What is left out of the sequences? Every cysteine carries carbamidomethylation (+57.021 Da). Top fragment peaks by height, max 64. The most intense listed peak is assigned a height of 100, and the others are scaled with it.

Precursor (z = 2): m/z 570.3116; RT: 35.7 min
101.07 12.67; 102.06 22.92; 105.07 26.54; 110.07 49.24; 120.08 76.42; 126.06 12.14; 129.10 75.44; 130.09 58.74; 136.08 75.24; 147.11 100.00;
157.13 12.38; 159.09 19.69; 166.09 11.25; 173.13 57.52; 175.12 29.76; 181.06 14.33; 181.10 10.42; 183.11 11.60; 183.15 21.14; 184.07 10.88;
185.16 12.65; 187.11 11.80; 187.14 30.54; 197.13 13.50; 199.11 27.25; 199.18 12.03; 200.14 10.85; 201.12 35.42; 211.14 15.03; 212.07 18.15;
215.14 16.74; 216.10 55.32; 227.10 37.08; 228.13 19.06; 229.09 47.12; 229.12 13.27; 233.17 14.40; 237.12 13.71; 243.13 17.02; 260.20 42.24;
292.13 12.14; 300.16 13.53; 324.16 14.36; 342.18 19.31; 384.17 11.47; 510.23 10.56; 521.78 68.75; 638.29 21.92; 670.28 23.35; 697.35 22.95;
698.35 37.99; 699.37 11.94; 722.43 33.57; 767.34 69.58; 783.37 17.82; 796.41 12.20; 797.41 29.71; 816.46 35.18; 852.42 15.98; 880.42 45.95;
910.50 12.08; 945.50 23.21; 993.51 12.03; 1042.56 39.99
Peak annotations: 101.07 imm Q, 102.06 imm E, 129.10 y1-H2O, 130.09 y1-NH3, 147.11 y1, 159.09 imm W, 260.20 y2, 324.16 b3, 510.23 b4, 521.78 y8++, 638.29 b5, 767.34 b6, 783.37 int PEWQEI, 816.46 y6, 852.42 a7, 880.42 b7, 945.50 y7, 993.51 b8, 1042.56 y8
Suggested sequence: PPEWQEIIK [fairly high]
PTMs: none; Molecular formula: C54H82N12O15; Calculated mass: 1138.6023 Da; Mass error: +5.6 ppm; Source protein: Translation initiation factor RLI1 (RLI1, Q03195); Residues: 137-145; Termini: one end was not made by the enzyme; Order not shown by the fragments: none

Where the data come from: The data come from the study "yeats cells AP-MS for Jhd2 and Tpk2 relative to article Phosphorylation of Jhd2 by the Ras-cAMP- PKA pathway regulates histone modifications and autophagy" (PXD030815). The sample under study is from Saccharomyces cerevisiae. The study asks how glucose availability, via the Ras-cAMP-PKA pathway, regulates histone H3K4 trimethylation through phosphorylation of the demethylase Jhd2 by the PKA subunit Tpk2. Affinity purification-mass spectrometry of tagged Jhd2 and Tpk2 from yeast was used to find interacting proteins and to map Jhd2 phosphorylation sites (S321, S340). Sample details: material: affinity-purified protein complexes from cell lysate; medium: YPD rich medium; time: grown to OD600 1.0; extract: anti-FLAG or IgG bead affinity purification, on-bead trypsin digest. Enzyme: trypsin. For these measurements the instrument was Q Exactive HF and fragmentation was done by HCD.